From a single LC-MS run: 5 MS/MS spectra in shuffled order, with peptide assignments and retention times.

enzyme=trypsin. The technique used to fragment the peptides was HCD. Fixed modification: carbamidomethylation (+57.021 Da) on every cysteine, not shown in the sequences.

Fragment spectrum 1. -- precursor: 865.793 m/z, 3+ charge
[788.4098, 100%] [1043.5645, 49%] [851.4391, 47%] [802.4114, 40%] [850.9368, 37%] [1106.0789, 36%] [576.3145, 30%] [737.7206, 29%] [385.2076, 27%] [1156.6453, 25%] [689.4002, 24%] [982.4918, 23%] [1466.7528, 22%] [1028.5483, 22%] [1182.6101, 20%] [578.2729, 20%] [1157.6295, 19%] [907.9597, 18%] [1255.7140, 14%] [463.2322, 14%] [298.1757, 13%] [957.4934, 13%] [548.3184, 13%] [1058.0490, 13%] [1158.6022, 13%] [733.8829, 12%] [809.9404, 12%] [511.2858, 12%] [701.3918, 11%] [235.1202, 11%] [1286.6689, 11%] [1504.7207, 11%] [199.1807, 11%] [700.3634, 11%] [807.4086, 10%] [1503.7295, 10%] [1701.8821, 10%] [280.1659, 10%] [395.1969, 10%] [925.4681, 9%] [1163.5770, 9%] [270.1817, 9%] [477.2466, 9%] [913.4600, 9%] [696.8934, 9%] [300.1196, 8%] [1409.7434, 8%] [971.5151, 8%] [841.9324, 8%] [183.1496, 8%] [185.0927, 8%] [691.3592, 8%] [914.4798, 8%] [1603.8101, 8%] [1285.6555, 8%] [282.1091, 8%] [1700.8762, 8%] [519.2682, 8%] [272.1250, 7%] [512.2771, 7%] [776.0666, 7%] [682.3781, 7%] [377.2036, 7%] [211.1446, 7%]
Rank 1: LGVDPSLVNPHGGAVSIGHPIGMSGAR
Certainty: 0.99
Also possible: n/a
Identified fragments: 185.0927 is int(PS), 235.1202 is int(PH), 270.1817 is b3, 272.1250 is int(GVD), 280.1659 is int(PSL-H2O), 282.1091 is int(DPS-H2O), 298.1757 is int(PSL), 300.1196 is int(DPS), 385.2076 is b4, 511.2858 is int(PSLVN), 519.2682 is int(PHGGAV), 578.2729 is y6, 682.3781 is b7, 691.3592 is y7, 733.8829 is y16++, 776.0666 is y24+++, 788.4098 is y8, 802.4114 is y17++, 841.9324 is y18-H2O++, 850.9368 is y18++, 851.4391 is y18++ iso1, 907.9597 is y19++, 925.4681 is y9, 957.4934 is y20++, 982.4918 is y10, 1106.0789 is y23++, 1182.6101 is y12, 1409.7434 is y15, 1466.7528 is y16, 1603.8101 is y17, 1700.8762 is y18, 1701.8821 is y18 iso1
Probably mixed in: LPEHVIPVVIEETEK (2+, m/z 866.48): 211.1446 is b2, 377.2036 is y3, 477.2466 is b4, 576.3145 is b5, 689.4002 is b6, 1043.5645 is y9, 1156.6453 is y10, 1255.7140 is y11
tR = 48.4 min

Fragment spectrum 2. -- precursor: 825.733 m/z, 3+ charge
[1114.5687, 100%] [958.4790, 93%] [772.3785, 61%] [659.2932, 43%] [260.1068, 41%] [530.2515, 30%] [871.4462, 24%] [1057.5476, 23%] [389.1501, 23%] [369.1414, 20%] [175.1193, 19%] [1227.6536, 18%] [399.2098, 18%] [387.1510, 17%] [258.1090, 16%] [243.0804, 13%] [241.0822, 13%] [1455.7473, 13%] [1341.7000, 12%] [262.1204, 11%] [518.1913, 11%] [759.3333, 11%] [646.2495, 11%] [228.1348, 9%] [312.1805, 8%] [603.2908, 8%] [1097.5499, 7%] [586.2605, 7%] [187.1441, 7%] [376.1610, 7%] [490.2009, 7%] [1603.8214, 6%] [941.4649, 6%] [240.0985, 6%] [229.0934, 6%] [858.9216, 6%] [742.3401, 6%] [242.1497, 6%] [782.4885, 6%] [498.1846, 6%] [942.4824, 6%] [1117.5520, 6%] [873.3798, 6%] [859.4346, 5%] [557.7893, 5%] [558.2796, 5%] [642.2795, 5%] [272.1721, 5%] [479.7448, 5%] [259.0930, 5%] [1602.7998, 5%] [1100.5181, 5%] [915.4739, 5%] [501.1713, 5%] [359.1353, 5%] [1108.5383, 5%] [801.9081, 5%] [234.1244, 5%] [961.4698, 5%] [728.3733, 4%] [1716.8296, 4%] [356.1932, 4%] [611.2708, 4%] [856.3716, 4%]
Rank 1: MQEEQLNFNNLGVSVIEMSHR
Certainty: 0.99
Also possible: n/a
Identified fragments: 175.1193 is y1, 228.1348 is int(LN), 229.0934 is int(NN), 234.1244 is int(NF-CO), 240.0985 is int(QE-H2O), 241.0822 is int(EE-H2O), 242.1497 is int(QL), 243.0804 is b2-NH3, 258.1090 is int(QE), 259.0930 is int(EE), 260.1068 is b2, 262.1204 is int(NF), 312.1805 is y2, 356.1932 is int(QLN), 369.1414 is int(QEE-H2O), 376.1610 is int(NFN), 387.1510 is int(QEE), 389.1501 is b3, 399.2098 is y3, 479.7448 is y8++, 490.2009 is a4, 501.1713 is b4-NH3, 518.1913 is b4, 530.2515 is y4, 557.7893 is y10++, 646.2495 is b5, 659.2932 is y5, 728.3733 is y13++, 759.3333 is b6, 772.3785 is y6, 801.9081 is y14++, 858.9216 is y15++, 871.4462 is y7, 873.3798 is b7, 915.4739 is y16++, 958.4790 is y8, 1057.5476 is y9, 1097.5499 is y10-NH3, 1108.5383 is y19++, 1114.5687 is y10, 1227.6536 is y11, 1341.7000 is y12, 1455.7473 is y13, 1602.7998 is y14
tR = 67.9 min

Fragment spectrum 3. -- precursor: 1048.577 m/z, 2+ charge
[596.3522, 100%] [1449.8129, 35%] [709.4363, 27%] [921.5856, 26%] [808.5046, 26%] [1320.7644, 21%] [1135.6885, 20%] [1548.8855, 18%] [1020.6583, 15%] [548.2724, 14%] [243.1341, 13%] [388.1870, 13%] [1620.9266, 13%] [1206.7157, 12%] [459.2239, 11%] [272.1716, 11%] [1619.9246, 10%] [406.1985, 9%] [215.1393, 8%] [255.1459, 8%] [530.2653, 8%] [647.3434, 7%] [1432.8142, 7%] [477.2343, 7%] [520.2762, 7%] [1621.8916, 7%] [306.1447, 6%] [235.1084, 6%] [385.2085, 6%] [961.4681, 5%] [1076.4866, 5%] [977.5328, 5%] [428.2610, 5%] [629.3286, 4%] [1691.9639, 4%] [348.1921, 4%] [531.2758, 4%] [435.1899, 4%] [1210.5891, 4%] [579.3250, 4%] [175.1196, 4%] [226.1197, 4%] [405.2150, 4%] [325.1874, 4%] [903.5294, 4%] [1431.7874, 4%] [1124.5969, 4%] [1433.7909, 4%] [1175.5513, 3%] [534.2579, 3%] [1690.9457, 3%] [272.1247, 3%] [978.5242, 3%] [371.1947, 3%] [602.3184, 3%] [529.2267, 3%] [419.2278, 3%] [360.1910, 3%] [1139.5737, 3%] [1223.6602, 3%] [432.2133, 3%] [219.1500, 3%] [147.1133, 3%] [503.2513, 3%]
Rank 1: ELYAAVENADVIVIPAGVPR
Certainty: 0.99
Also possible: n/a
Identified fragments: 175.1196 is y1, 215.1393 is a2, 226.1197 is int(PAG), 235.1084 is int(YA), 243.1341 is b2, 255.1459 is y2-NH3, 272.1716 is y2, 306.1447 is int(YAA), 325.1874 is int(PAGV), 348.1921 is int(LYA), 371.1947 is int(AAVE), 388.1870 is b3-H2O, 405.2150 is int(YAAV), 406.1985 is b3, 419.2278 is int(LYAA), 428.2610 is y4, 459.2239 is b4-H2O, 477.2343 is b4, 520.2762 is a5, 530.2653 is b5-H2O, 548.2724 is b5, 579.3250 is y6-NH3, 596.3522 is y6, 629.3286 is b6-H2O, 647.3434 is b6, 709.4363 is y7, 808.5046 is y8, 921.5856 is y9, 961.4681 is b9, 1020.6583 is y10, 1076.4866 is b10, 1135.6885 is y11, 1175.5513 is b11, 1206.7157 is y12, 1320.7644 is y13, 1431.7874 is y14-H2O, 1449.8129 is y14, 1548.8855 is y15, 1619.9246 is y16, 1620.9266 is y16 iso1, 1690.9457 is y17
tR = 67.1 min

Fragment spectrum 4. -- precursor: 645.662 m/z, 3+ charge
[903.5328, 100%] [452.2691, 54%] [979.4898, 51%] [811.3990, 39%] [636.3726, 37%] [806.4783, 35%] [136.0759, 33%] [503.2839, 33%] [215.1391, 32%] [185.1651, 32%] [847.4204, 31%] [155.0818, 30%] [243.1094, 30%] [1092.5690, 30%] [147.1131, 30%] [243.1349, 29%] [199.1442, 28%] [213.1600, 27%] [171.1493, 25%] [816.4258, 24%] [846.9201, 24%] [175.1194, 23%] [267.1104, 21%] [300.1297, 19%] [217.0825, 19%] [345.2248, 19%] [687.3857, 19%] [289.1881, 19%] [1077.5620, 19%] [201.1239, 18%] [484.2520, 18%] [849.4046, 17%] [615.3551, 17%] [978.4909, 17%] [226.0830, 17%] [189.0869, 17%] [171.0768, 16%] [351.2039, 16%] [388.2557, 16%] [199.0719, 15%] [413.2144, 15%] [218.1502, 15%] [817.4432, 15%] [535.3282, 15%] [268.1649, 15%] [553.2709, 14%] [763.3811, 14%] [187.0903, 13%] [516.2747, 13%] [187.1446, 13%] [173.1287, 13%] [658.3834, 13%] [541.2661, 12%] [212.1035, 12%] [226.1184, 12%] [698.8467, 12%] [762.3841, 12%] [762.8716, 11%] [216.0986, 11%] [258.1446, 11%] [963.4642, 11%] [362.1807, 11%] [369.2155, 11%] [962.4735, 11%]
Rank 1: NQGLACATSEPGITFVAAK
Certainty: 0.99
Also possible: n/a
Identified fragments: 147.1131 is y1, 201.1239 is y2-NH3, 218.1502 is y2, 226.0830 is b2-NH3, 243.1094 is b2, 268.1649 is y5++, 289.1881 is y3, 300.1297 is b3, 369.2155 is int(PGIT), 388.2557 is y4, 413.2144 is b4, 452.2691 is y9++, 484.2520 is b5, 535.3282 is y5, 615.3551 is int(PGITFV), 636.3726 is y6, 806.4783 is y8, 903.5328 is y9
tR = 46.3 min

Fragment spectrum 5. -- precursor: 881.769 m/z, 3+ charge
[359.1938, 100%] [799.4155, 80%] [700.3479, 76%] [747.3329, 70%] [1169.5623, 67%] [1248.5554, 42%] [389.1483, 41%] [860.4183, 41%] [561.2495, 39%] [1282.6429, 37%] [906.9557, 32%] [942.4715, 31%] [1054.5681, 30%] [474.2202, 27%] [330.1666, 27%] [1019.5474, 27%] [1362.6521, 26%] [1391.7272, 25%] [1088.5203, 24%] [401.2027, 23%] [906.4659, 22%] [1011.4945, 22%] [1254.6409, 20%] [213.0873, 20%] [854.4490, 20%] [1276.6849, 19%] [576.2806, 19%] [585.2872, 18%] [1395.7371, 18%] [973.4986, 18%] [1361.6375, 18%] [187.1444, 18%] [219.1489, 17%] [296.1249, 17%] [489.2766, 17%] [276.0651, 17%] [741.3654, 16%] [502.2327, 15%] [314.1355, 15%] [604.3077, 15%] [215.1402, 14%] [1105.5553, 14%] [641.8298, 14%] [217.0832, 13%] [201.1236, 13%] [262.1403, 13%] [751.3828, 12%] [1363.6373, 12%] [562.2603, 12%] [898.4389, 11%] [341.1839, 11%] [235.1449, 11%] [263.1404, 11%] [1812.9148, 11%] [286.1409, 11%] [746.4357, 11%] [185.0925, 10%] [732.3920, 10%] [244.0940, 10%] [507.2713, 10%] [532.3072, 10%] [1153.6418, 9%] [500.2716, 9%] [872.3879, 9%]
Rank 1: VMRPTDVPDTGLLCDLLWSDPDK
Certainty: 0.99
Also possible: n/a
Identified fragments: 185.0925 is int(PD-CO), 213.0873 is int(PD), 217.0832 is int(TD), 262.1403 is y2, 276.0651 is int(CD), 296.1249 is int(PTD-H2O), 314.1355 is int(PTD), 341.1839 is y3-H2O, 359.1938 is y3, 389.1483 is int(LCD), 474.2202 is y4, 502.2327 is int(LLCD), 561.2495 is y5, 576.2806 is b11-H2O++, 585.2872 is b11++, 641.8298 is b12++, 700.3479 is b6, 747.3329 is y6, 799.4155 is b7, 860.4183 is y7, 973.4986 is y8, 1011.4945 is b9, 1088.5203 is y9, 1169.5623 is b11, 1248.5554 is y10, 1282.6429 is b12, 1361.6375 is y11, 1362.6521 is y11 iso1, 1395.7371 is b13
tR = 78.2 min